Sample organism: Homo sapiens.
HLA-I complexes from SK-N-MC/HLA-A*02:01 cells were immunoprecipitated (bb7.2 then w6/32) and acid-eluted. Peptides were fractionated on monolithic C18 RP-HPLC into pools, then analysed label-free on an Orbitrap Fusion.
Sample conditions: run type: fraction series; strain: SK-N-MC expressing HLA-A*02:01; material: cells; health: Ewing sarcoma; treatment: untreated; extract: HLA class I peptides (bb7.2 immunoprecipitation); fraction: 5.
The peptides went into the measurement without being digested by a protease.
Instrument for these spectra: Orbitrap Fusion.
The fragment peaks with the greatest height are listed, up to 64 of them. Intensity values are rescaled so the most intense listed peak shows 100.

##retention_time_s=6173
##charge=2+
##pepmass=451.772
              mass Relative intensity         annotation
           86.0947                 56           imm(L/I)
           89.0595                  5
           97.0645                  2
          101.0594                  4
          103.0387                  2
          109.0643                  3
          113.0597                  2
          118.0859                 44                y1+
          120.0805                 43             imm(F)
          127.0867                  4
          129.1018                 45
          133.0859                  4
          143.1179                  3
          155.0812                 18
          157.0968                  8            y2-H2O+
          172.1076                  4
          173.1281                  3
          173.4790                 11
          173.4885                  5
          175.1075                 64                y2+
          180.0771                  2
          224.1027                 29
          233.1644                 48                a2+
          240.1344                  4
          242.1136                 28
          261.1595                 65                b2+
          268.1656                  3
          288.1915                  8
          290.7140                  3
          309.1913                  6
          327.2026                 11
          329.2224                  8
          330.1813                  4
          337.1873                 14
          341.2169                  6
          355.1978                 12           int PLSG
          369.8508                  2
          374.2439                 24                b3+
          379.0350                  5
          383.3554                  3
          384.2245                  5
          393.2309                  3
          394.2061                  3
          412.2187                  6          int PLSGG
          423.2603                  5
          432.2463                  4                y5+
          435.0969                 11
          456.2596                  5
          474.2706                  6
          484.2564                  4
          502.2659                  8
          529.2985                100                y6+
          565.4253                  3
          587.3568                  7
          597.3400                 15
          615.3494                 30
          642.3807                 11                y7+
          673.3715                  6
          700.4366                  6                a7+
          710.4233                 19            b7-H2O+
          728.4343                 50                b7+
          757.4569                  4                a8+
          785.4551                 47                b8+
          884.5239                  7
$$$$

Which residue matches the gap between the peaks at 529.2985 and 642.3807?
Here the gap is 113.0822, a match for leucine or isoleucine (L/I) with its residue mass of 113.0841.

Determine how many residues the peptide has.
Number of residues: 9.

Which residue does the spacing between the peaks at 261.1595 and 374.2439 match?
A residue mass of 113.0841, that of leucine or isoleucine (L/I), matches the observed gap of 113.0844.

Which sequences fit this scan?
1. FLLPLSGGV 99%

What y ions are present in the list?
y1, y2, y5, y6 and y7.

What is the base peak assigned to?
Peak at m/z 529.2985, assigned y6+: the last 6 residues (PLSGGV), charge 1+.